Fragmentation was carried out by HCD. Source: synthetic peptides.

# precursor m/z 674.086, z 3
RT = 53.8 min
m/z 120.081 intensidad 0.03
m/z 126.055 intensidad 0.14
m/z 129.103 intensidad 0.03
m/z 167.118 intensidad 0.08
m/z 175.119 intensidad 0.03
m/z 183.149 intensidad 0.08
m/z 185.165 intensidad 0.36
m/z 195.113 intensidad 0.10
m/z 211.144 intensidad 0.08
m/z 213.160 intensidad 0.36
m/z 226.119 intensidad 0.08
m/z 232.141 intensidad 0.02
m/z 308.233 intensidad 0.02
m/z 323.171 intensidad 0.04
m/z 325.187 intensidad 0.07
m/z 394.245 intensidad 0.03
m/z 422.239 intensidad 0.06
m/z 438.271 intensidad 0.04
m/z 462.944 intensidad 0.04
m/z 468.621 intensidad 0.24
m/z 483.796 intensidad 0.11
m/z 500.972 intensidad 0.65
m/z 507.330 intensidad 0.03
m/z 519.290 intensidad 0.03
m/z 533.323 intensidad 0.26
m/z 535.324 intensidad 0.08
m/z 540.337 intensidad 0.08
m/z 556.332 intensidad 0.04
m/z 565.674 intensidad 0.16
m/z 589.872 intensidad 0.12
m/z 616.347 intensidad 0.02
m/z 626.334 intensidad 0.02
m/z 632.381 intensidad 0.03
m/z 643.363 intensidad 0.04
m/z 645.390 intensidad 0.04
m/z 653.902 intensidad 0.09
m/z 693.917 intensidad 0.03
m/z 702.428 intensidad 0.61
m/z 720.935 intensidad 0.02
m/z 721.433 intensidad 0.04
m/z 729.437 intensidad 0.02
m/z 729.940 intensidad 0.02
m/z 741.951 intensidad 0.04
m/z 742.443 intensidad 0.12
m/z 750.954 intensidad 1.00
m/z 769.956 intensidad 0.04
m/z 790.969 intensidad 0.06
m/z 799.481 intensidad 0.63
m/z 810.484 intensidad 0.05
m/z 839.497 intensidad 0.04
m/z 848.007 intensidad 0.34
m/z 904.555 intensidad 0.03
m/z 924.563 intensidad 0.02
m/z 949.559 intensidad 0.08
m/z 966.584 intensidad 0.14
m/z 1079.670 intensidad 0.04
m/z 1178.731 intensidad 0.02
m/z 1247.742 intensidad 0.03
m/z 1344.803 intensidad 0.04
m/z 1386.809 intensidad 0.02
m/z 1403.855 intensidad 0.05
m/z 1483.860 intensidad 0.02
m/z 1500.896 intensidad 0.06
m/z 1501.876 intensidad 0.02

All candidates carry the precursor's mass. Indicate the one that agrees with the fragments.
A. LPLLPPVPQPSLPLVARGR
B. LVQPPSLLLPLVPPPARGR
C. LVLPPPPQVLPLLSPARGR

Best fit: C
Count of matched b and y ions: 4 for A, 7 for B and 19 for C.

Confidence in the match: high, 99%
Identified fragments: [(750.954, "y14²⁺"), (799.481, "y15²⁺"), (702.428, "y13²⁺"), (185.165, "a2"), (213.160, "b2"), (848.007, "y16²⁺"), (565.674, "y16³⁺"), (966.584, "y9"), (589.872, "y11²⁺"), (742.443, "y14-NH3²⁺"), (483.796, "y9²⁺"), (195.113, "PP internal"), (653.902, "y12²⁺"), (535.324, "PPQVL internal"), (183.149, "LP-CO internal"), (226.119, "PQ internal"), (949.559, "y9-NH3"), (540.337, "y10²⁺"), (167.118, "PP-CO internal"), (211.144, "LP internal"), (325.187, "PQV internal"), (790.969, "y15-NH3²⁺"), (422.239, "PPQV internal"), (1500.896, "y14"), (1403.855, "y13"), (645.390, "y12-NH3²⁺"), (643.363, "y6"), (438.271, "PQVL internal"), (839.497, "y16-NH3²⁺"), (741.951, "y14-H2O²⁺"), (323.171, "PPQ internal"), (1079.670, "y10"), (556.332, "y5"), (632.381, "PPPQVL internal"), (175.119, "y1"), (519.290, "PPPQV internal"), (904.555, "y17²⁺"), (693.917, "y13-NH3²⁺"), (308.233, "b3-H2O"), (924.563, "b9-NH3"), (1178.731, "y11"), (616.347, "PPPPQV internal"), (232.141, "y2"), (626.334, "y6-NH3")]